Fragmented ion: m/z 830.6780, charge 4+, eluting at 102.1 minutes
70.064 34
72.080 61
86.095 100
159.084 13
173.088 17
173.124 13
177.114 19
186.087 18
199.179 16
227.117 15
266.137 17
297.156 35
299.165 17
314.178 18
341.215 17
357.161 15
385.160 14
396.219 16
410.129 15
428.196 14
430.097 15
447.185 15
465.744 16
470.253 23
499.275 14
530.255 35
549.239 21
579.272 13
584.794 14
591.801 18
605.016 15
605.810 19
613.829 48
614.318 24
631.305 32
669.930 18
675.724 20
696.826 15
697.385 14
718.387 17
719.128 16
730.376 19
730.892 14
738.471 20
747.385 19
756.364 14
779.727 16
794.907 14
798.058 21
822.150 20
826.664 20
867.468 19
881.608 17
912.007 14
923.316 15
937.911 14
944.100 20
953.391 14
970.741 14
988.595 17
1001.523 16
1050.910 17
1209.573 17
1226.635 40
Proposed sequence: LINEPVEGGEGNLLGQLSAAMPQAVTVTPEER 90%
Modified residues: none
Intensity explained: 40%
Bond coverage: 9 of 31
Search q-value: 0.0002
Protein match: Ubiquitin receptor RAD23 (L484_008644, W9SB85)
Measured neutral mass: 3318.683 Da
Assigned peaks: y4 530.255 | y5 631.305 | y6 730.376 | y8++ 465.744 | y9 1001.523 | y11 1226.635 | y11++ 613.829 | b3 341.215 | b4 470.253 | b12 1209.573 | a2 199.179 | int. PQA 297.156 | int. AMPQ 428.196 | immonium P 70.064 | immonium V 72.080 | immonium L/I 86.095

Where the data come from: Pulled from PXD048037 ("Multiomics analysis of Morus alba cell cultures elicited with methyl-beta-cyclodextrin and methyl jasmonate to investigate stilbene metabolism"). Taxon: Morus alba. Sample conditions: material: suspension culture cells; extract: total protein, phenol extraction, tryptic digest. Proteolysis was carried out with trypsin. MS/MS on 6550 iFunnel Q-TOF LC/MS, fragmentation by CID.